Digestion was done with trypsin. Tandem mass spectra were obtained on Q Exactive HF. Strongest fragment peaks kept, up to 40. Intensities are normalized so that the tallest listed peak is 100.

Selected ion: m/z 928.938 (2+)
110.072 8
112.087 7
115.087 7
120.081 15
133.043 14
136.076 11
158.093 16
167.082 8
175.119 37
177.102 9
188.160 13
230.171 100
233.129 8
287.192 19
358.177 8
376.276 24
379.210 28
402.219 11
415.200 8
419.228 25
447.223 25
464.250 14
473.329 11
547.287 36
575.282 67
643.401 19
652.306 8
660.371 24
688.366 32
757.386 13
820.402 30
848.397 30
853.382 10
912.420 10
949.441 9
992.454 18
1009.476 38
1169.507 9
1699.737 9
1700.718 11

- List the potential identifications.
  1) (tmt)-GC(cam)QLC(cam)PPYGSEGFR: very strong, 99%

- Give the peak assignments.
  112.09 (immonium R-NH3) | 120.08 (immonium F) | 133.04 (immonium C(cam)) | 136.08 (immonium Y) | 158.09 (y1-NH3) | 175.12 (y1) | 230.17 (tag ion) | 287.19 (b1) | 358.18 (PPY internal) | 379.21 (y3) | 415.20 (PPYG internal) | 419.23 (a2) | 447.22 (b2) | 547.29 (a3) | 575.28 (b3) | 652.31 (y6) | 660.37 (a4) | 688.37 (b4) | 820.40 (a5) | 848.40 (b5) | 912.42 (y8) | 992.45 (y9-NH3) | 1009.48 (y9) | 1169.51 (y10)

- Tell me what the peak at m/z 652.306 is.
  The peak at m/z 652.306 comes from y6, that is, the last 6 residues (GSEGFR), charge 1+.